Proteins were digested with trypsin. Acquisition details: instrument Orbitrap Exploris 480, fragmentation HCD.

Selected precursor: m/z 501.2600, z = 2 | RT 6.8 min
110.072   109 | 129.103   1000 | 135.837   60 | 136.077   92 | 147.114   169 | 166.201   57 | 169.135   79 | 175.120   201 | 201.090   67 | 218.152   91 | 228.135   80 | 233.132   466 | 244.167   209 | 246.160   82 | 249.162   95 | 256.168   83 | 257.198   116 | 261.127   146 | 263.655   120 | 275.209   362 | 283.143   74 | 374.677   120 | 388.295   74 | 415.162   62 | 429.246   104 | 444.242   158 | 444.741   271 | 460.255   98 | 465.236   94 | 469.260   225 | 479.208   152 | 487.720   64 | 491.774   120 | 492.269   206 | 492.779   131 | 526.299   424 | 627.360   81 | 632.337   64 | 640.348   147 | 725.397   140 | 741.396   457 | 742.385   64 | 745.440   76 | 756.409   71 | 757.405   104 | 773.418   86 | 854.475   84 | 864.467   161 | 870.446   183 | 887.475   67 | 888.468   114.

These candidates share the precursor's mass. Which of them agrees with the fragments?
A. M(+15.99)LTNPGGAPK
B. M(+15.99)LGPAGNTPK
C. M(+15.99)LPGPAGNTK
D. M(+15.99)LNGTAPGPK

Answer: A

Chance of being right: 0.99
Fragment matches:
  129.103 y1-H2O
  147.114 y1
  233.132 a2
  244.167 y2
  261.127 b2
  263.655 y6^2
  283.143 internal PGGA
  429.246 y5
  469.260 precursor-CH4SO^2
  526.299 y6
  640.348 y7
  741.396 y8
  854.475 y9